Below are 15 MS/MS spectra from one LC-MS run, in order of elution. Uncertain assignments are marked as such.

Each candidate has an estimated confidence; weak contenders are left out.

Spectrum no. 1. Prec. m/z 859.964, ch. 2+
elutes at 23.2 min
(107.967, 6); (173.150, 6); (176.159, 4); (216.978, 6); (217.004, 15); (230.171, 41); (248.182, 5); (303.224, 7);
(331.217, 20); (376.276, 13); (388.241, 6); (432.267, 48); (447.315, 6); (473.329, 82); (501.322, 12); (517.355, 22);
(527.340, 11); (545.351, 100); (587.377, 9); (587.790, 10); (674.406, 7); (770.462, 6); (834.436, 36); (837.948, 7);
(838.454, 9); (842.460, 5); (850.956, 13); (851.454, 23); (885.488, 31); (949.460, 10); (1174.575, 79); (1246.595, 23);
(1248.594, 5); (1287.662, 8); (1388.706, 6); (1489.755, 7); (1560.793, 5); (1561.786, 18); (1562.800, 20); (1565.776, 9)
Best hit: (+229.16)-TTLPQDC(+57.02)SNPK(+229.16)
Estimated probability: 99%
PTMs: a TMT 6/10/11-plex tag on the N-terminus, carbamidomethylation on C7 and a TMT 6/10/11-plex tag on K11; Molecular formula: C67[13C]8H125N17[15N]2O24S; Matched intensity: 80%; Order not shown by the fragments: P4-Q5
Annotation:
230.171  cleaved tag
303.224  a1
331.217  b1
376.276  y1
432.267  b2
473.329  y2
517.355  a3
527.340  b3-H2O
545.351  b3
587.377  y3
587.790  y8^2
674.406  y4
770.462  b5
834.436  y5
850.956  precursor-H2O^2
851.454  precursor-NH3^2
885.488  b6
949.460  y6
1174.575  y8
1246.595  b9
1287.662  y9
1388.706  y10

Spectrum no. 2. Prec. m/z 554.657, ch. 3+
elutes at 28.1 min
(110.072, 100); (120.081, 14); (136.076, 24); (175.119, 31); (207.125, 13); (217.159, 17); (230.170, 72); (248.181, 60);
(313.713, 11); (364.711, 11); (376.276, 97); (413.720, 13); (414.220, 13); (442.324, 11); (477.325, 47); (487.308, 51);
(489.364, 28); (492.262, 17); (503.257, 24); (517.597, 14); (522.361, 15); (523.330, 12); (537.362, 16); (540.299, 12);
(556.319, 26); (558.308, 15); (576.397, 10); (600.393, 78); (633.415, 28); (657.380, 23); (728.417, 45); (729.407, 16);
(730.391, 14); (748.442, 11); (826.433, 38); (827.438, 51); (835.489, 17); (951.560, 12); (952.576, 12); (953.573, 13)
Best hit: (+229.16)-SPGSVAVSN(+0.98)GVTK(+229.16)
Estimated probability: 90%
PTMs: a TMT 6/10/11-plex tag on the N-terminus, deamidation on N9 and a TMT 6/10/11-plex tag on K13; Molecular formula: C66[13C]8H126N16[15N]2O24; Matched intensity: 32%; Order not shown by the fragments: S1-S4, V7-S8
Annotation:
230.170  cleaved tag
376.276  y1
477.325  y2
540.299  b4-H2O
558.308  b4
576.397  y3
633.415  y4
657.380  b5
728.417  b6
748.442  y5

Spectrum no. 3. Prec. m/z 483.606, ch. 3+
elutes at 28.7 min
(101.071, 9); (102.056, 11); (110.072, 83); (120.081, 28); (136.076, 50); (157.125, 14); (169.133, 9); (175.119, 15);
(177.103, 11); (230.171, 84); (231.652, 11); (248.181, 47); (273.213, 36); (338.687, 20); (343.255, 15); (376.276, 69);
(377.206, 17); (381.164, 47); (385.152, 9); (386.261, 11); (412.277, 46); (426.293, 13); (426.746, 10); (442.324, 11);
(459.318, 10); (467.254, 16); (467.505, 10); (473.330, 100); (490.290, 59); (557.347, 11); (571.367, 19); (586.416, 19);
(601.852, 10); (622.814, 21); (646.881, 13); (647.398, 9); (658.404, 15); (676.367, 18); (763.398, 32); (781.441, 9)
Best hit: (+229.16)-M(+15.99)LPVSGT(-18.01)C(+57.02)K(+229.16)
Estimated probability: 85%
PTMs: a TMT 6/10/11-plex tag on the N-terminus, oxidation on M1, dehydration on T7, carbamidomethylation on C8 and a TMT 6/10/11-plex tag on K9; Molecular formula: C57[13C]8H111N13[15N]2O17S2; Matched intensity: 30%; Order not shown by the fragments: P3-V4, G6-C8
Annotation:
230.171  cleaved tag
338.687  y4^2
376.276  y1
377.206  b1
426.293  b2-CH4SO
490.290  b2
676.367  y4
763.398  y5

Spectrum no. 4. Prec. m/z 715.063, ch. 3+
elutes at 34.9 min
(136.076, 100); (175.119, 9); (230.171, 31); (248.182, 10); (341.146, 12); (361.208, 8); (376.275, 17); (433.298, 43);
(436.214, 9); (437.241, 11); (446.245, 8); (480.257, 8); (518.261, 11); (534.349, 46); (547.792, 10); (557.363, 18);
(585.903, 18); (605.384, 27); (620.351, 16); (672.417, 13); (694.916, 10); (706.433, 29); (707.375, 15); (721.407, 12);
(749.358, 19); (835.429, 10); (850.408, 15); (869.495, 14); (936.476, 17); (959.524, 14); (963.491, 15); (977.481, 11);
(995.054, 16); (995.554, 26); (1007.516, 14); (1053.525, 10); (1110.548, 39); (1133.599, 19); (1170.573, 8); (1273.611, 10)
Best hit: AGAK(+229.16)PDQIGIITPYEGQR
Estimated probability: 85%
PTMs: a TMT 6/10/11-plex tag on K4; Molecular formula: C92[13C]4H156N25[15N]O29; Matched intensity: 32%; Order not shown by the fragments: A1-K4, P5-I8, G9-I10, P13-Q17
Annotation:
136.076  imm(Y)
175.119  y1
230.171  cleaved tag
341.146  PDQ internal
557.363  b4
749.358  y6
850.408  y7
963.491  y8
1133.599  y10

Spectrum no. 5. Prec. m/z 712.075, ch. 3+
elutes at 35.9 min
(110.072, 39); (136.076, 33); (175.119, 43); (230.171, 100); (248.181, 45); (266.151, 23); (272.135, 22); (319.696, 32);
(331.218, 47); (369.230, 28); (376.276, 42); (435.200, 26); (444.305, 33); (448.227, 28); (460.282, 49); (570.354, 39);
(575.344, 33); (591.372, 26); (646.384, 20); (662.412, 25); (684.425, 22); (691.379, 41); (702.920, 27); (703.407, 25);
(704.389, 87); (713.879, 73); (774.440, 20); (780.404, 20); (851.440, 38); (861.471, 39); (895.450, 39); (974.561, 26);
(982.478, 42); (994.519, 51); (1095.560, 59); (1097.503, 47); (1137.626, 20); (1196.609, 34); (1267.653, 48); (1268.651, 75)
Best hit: (+229.16)-HANEVDVPPAVLATNK(+229.16) selected as M+1
Estimated probability: 65%
Annotation:
110.072  imm(H)
230.171  cleaved tag
376.276  y1
448.227  b6^2
570.354  y9^2
591.372  y3
662.412  y4
895.450  b6
994.519  b7

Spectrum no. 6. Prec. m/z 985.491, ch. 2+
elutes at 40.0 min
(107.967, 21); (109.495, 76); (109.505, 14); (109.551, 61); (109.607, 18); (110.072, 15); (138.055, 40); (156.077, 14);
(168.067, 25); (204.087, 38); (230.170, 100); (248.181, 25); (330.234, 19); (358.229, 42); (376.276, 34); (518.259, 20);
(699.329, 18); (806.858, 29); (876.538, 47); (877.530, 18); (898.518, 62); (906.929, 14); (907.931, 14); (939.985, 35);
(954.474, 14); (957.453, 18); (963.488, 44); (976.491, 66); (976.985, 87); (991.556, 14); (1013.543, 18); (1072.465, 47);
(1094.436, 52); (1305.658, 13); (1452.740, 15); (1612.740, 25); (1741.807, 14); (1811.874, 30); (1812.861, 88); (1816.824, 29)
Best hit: (+229.16)-QC(+57.02)FYEDITQGTK(+229.16) plus a sodium ion in place of a proton (+21.982 Da), site not determined
Estimated probability: 90%
Annotation:
230.170  cleaved tag
330.234  a1
358.229  b1
376.276  y1
518.259  b2
876.538  y6
976.491  precursor-H2O^2
976.985  precursor-NH3^2
991.556  y7
1094.436  b6
1305.658  y9
1452.740  y10
1612.740  y11

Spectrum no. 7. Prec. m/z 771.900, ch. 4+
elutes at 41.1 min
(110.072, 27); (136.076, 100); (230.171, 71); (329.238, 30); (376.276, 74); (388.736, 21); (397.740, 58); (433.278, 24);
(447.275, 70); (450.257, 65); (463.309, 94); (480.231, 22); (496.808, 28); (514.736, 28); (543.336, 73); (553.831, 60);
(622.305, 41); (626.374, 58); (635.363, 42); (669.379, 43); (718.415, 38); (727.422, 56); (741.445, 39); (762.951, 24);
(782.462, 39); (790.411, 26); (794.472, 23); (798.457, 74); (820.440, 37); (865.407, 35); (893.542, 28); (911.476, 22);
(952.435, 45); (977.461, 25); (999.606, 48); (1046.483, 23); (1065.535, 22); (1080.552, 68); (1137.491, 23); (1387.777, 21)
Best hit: (+229.16)-LHGGSLVVNYPYDDNEQGVATYSK(+229.16)
Estimated probability: 90%
PTMs: a TMT 6/10/11-plex tag on the N-terminus and a TMT 6/10/11-plex tag on K24; Molecular formula: C132[13C]8H212N32[15N]2O44; Matched intensity: 51%; Order not shown by the fragments: L1-L6, P11-V19
Annotation:
110.072  imm(H)
136.076  imm(Y)
230.171  cleaved tag
376.276  y1
388.736  b6-H2O^2
397.740  b6^2
447.275  b7^2
463.309  y2
496.808  b8^2
553.831  b9^2
626.374  y3
635.363  b10^2
727.422  y4
794.472  b6
798.457  y5
893.542  b7

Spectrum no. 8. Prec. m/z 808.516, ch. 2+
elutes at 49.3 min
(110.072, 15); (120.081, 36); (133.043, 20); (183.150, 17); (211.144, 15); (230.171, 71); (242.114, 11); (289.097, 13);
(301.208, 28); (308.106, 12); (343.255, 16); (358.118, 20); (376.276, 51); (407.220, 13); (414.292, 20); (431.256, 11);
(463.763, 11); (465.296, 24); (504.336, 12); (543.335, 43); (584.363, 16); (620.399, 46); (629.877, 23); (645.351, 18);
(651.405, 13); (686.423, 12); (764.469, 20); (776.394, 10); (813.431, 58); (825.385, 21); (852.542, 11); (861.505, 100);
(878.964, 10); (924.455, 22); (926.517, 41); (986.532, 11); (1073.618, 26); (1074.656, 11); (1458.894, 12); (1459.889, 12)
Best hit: (+229.16)-AIEPVILFQK(+229.16)
Estimated probability: 99%
PTMs: a TMT 6/10/11-plex tag on the N-terminus and a TMT 6/10/11-plex tag on K10; Molecular formula: C72[13C]8H132N14[15N]2O18; Matched intensity: 30%; Order not shown by the fragments: P4-I6
Annotation:
120.081  imm(F)
230.171  cleaved tag
301.208  b1
376.276  y1
414.292  b2
504.336  y2
543.335  b3
651.405  y3
852.542  b6

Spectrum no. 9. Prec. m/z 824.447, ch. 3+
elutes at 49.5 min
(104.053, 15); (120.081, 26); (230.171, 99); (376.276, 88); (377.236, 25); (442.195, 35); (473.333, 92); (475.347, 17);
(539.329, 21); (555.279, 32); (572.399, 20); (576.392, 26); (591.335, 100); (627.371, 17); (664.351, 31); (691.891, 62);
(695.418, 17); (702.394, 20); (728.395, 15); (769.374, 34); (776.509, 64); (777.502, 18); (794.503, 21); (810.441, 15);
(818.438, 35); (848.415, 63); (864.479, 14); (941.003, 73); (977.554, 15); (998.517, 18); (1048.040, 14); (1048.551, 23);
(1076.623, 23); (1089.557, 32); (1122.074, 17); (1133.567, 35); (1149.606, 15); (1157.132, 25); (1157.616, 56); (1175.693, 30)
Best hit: (+229.16)-FVDHVFDEQVIDSLTVK(+229.16) + a sodium ion in place of a proton (+21.982 Da) (site open)
Estimated probability: 90%
Annotation:
120.081  imm(F)
230.171  cleaved tag
376.276  y1
377.236  b1
475.347  y2
576.392  y3
591.335  b3
691.891  y10^2
728.395  b4
776.509  y5
818.438  precursor-H2O^3
848.415  b12^2
941.003  y14^2
998.517  y15^2
1048.040  y16^2
1089.557  b7

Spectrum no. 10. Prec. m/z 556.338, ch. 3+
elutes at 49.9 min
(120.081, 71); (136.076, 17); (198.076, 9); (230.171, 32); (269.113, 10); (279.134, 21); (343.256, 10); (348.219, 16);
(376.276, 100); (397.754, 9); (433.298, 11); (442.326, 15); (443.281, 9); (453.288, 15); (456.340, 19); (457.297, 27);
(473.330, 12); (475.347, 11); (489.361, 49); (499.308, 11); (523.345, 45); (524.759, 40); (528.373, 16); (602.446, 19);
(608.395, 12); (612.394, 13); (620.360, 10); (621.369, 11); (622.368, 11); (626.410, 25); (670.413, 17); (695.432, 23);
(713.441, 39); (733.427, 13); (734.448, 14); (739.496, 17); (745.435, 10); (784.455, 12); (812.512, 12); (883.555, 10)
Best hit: (+229.16)-PATLTVANFFK(+229.16)
Estimated probability: 99%
PTMs: a TMT 6/10/11-plex tag on the N-terminus and a TMT 6/10/11-plex tag on K11; Molecular formula: C74[13C]8H129N15[15N]2O19; Matched intensity: 46%; Order not shown by the fragments: P1-T3
Annotation:
120.081  imm(F)
230.171  cleaved tag
376.276  y1
499.308  b3
523.345  y2
612.394  b4
670.413  y3
695.432  b5-H2O
713.441  b5
784.455  y4
812.512  b6
883.555  b7

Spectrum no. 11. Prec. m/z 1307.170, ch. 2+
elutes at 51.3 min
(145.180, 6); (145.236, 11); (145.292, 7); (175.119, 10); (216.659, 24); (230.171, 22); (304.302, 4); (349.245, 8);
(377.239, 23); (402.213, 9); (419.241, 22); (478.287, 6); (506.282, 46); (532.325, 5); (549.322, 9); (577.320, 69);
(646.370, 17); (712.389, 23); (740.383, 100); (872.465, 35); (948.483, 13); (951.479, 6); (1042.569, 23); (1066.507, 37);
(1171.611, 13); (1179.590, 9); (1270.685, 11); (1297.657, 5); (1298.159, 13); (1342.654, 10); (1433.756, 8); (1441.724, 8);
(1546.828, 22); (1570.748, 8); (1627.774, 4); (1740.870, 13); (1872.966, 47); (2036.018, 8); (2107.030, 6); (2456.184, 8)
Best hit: (+229.16)-FEAYPNDLYVEGLPENIPFR selected as M+1
Estimated probability: 99%
PTMs: a TMT 6/10/11-plex tag on the N-terminus; Molecular formula: C120[13C]4H179N26[15N]O35; Matched intensity: 88%; Order not shown by the fragments: P5-N6, P14-E15, P18-F19
Annotation:
175.119  y1
230.171  cleaved tag
349.245  a1
377.239  b1
402.213  y3-NH3
419.241  y3
478.287  a2
506.282  b2
532.325  y4
549.322  a3
577.320  b3
646.370  y5
712.389  a4
740.383  b4
872.465  y7
951.479  b6
1042.569  y9
1066.507  b7
1171.611  y10
1179.590  b8
1270.685  y11
1297.657  precursor-H2O^2
1298.159  precursor-NH3^2
1342.654  b9
1433.756  y12
1441.724  b10
1546.828  y13
1627.774  b12
1740.870  b13
1872.966  y16
2036.018  y17

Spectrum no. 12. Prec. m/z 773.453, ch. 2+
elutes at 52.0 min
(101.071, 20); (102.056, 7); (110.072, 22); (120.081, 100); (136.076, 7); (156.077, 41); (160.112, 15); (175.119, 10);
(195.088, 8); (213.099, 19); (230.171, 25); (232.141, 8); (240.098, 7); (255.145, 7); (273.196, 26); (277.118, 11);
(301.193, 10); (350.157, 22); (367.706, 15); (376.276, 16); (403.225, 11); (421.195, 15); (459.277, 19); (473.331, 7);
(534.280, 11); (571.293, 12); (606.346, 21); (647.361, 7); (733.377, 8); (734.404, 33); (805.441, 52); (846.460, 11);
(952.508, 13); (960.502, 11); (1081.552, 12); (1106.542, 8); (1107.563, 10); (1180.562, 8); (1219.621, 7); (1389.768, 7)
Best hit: (+229.16)-PEDLIEMLK(+229.16)
Estimated probability: 35%
Annotation:
102.056  imm(E)
230.171  cleaved tag
376.276  y1
571.293  b3

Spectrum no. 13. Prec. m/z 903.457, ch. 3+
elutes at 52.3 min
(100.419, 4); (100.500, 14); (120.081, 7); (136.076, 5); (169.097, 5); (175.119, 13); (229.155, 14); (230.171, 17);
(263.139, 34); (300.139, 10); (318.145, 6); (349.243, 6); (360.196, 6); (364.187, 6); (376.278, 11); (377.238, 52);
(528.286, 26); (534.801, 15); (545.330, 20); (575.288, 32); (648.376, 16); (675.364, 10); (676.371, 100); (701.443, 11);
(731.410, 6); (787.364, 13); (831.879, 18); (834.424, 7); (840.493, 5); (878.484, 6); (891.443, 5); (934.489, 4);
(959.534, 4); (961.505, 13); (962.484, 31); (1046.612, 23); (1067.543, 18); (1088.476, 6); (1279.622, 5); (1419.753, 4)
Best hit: (+229.16)-TEDPDLPAFYFDPLINPISHR + a sodium ion in place of a proton (+21.982 Da) (site open)
Estimated probability: 40%
Annotation:
120.081  imm(F)
136.076  imm(Y)
175.119  y1
230.171  cleaved tag
575.288  b3
787.364  b5
961.505  y16^2
1046.612  y9
1067.543  y18^2

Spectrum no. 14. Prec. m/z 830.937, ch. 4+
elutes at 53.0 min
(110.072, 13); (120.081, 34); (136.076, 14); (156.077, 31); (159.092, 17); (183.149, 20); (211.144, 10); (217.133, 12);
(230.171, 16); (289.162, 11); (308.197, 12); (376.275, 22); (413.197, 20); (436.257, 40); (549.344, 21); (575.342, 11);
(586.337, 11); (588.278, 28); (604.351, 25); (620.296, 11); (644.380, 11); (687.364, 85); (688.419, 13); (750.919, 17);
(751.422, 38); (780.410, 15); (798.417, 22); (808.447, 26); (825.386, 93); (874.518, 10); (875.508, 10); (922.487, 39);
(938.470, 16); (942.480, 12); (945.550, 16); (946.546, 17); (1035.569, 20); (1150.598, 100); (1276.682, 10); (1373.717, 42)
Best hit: (+229.16)-LSSSFGNLDPFGTGQPLPPLQIPQQTSQH
Estimated probability: 90%
PTMs: a TMT 6/10/11-plex tag on the N-terminus; Molecular formula: C146[13C]4H231N38[15N]O46; Matched intensity: 75%; Order not shown by the fragments: L1-S4, P10-L17, P18-Q21, P23-Q28
Annotation:
110.072  imm(H)
120.081  imm(F)
156.077  y1
183.149  PL-CO internal
211.144  PL internal
230.171  cleaved tag
308.197  PLP internal
413.197  y7^2
436.257  QPLP internal
549.344  PPLQI internal
586.337  b4-H2O
588.278  PFGTGQ internal
604.351  b4
687.364  y12^2
751.422  b5
808.447  b6
825.386  y7
922.487  b7
938.470  y8
1035.569  b8
1150.598  b9
1373.717  y12

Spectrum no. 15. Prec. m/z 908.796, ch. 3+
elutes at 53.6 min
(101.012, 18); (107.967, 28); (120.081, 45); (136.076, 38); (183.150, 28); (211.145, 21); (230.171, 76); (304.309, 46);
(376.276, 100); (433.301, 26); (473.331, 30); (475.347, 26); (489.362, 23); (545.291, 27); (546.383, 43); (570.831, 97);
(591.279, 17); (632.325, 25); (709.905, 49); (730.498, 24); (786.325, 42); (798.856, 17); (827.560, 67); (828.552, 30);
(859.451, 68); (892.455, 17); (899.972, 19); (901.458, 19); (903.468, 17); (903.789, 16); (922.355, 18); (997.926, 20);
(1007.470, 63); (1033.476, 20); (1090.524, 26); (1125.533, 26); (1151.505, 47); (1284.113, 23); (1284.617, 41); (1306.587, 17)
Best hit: (+229.16)-WESPYDSPDQDLFYAIAVK(+229.16), carrying a sodium ion in place of a proton (+21.982 Da) at an undetermined site
Estimated probability: 90%
Annotation:
120.081  imm(F)
136.076  imm(Y)
230.171  cleaved tag
376.276  y1
475.347  y2
545.291  b2
546.383  y3
632.325  b3
709.905  y10^2
730.498  y5
859.451  y13^2
892.455  b5
1007.470  b6
1090.524  y17^2
1306.587  b9

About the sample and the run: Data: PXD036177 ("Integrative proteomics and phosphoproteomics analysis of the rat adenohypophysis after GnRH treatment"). The biological material was derived from Rattus norvegicus. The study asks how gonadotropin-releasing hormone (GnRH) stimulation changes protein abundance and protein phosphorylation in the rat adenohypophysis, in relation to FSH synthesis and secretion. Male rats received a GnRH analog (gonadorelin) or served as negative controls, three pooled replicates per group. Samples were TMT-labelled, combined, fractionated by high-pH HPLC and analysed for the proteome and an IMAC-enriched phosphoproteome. Conditions of this sample: material: adenohypophysis; multiplexed conditions: negative control and GnRH (gonadorelin) treated. Peptides were generated by digestion with trypsin. Mass spectrometer: Q Exactive HF. Fragmentation method: HCD.